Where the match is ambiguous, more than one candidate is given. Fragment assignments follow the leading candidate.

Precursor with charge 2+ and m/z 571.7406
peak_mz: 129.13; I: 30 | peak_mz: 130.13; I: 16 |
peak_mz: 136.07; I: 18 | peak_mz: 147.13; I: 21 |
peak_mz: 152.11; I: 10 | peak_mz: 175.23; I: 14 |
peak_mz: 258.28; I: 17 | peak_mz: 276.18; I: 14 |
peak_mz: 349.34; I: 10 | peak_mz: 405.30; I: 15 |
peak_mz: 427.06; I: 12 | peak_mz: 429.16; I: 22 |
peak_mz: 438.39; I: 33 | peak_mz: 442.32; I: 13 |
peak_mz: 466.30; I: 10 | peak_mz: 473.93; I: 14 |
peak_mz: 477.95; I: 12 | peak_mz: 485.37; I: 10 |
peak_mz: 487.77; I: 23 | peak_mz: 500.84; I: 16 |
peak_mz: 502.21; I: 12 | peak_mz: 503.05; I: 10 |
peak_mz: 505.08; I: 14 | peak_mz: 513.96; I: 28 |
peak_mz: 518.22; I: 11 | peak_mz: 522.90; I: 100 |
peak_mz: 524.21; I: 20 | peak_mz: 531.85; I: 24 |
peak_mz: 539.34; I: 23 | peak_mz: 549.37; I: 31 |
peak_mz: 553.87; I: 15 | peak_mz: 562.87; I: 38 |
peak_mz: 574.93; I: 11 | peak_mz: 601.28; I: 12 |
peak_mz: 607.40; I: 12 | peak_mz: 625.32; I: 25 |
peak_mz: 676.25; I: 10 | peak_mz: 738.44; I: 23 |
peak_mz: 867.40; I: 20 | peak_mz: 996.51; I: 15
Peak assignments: nothing assigned
Suggested sequence: unknown
Measured neutral mass: 1141.467 Da

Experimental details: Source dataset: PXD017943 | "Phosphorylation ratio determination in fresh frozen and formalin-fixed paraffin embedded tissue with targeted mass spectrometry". Sample origin: Homo sapiens. Conditions of this sample: material: formalin-fixed paraffin-embedded brain tissue; clinical group: glioblastoma multiforme. Mass spectrometer used: Orbitrap Fusion Lumos. Low-resolution MS/MS; allow 0.5 m/z on fragment masses.